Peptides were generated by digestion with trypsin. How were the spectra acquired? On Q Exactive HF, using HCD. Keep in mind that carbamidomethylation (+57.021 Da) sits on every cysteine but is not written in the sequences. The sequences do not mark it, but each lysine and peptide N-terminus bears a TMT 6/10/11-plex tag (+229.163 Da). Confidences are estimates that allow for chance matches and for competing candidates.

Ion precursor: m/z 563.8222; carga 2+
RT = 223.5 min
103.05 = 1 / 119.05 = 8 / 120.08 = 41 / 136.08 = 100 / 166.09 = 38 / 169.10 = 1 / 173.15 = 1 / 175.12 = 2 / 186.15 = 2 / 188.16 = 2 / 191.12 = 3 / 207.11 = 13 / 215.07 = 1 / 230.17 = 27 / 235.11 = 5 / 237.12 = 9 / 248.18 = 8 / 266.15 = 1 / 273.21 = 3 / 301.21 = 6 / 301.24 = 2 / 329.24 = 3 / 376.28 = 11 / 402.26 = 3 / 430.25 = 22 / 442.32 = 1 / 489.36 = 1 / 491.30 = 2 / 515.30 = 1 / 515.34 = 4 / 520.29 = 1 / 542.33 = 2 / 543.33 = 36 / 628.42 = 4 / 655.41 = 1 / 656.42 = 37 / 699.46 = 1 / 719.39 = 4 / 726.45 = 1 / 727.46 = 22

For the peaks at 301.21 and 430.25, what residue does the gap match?
The gap amounts to 129.04; the matching residue is glutamate (E) at residue mass 129.04.

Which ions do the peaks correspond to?
imm F 120.08 | imm Y 136.08 | y1+ 166.09 | internal-AY-CO 207.11 | intact tag 230.17 | internal-AY 235.11 | y2+ 237.12 | a1+ 273.21 | b1+ 301.21 | a2+ 402.26 | b2+ 430.25 | a3+ 515.34 | b3+ 543.33 | a4+ 628.42 | b4+ 656.42 | a5+ 699.46 | b5+ 727.46

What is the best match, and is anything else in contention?
AELLAYAF 0.99

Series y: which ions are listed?
y1 and y2.

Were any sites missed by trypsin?
Count: 0.

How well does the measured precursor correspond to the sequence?
Theoretical m/z 563.8209; mass error +2.3 ppm.

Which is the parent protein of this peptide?
acetyl-CoA C-acyltransferase (EHUX00137_LOCUS45, A0A6V2KHM1), residues 322 to 329 (shared; other genes: 2).